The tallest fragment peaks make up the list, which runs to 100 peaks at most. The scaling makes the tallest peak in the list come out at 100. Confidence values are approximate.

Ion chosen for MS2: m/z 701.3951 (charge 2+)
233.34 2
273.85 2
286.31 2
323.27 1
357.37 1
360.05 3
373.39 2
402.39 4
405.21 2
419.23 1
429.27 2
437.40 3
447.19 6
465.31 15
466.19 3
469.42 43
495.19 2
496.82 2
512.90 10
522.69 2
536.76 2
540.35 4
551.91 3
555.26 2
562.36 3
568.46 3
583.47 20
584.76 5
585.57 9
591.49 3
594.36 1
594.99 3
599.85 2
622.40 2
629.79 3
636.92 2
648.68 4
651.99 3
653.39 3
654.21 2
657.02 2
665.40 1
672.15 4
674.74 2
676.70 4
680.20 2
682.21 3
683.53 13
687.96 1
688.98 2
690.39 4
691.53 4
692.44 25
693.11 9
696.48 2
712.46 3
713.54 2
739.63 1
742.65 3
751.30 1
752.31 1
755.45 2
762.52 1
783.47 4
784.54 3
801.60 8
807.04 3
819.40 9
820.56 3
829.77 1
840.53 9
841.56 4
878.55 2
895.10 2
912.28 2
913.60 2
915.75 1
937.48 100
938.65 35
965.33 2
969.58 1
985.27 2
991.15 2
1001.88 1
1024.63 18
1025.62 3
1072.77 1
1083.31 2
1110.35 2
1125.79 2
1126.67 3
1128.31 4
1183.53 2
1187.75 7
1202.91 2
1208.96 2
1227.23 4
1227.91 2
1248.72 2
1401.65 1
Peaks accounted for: 373.39 = y3, 437.40 = a4, 447.19 = b4-H2O, 465.31 = b4, 466.19 = b4 iso1, 469.42 = y9++, 512.90 = y10++, 562.36 = b5, 583.47 = y5, 585.57 = y11-H2O++, 690.39 = b7, 692.44 = precursor-H2O++, 712.46 = y6, 783.47 = y7, 819.40 = b8, 820.56 = b8 iso1, 840.53 = y8, 841.56 = y8 iso1, 937.48 = y9, 938.65 = y9 iso1, 1024.63 = y10, 1025.62 = y10 iso1, 1187.75 = y11
What it could be:
1. LTYSPGAEPLVVR	confident
PTMs: none | Calculated monoisotopic mass: 1400.7664 Da | Error: +6.6 ppm | Intensity explained: 63% | Cleavages seen: 8 of 12 | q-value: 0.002 | Protein: DUF1793-domain-containing protein (M408DRAFT_281196, A0A0C2WZN4) | Precursor neutral mass: 1400.776 Da | Specificity: one end was not made by the enzyme

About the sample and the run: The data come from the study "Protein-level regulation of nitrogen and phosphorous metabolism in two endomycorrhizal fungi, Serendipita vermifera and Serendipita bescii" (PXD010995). The sample material stems from Serendipita vermifera MAFF 305830. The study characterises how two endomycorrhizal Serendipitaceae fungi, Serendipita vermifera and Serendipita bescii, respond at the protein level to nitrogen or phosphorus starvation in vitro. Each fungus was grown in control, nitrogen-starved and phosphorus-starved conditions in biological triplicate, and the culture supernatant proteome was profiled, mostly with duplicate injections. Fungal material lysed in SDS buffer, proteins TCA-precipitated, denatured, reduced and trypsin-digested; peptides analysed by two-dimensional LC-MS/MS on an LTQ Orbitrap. Sample conditions: method: 2D LC-MS/MS, LTQ Orbitrap. Protease for the digest: trypsin. The fragment scans are low resolution (about ±0.5 m/z).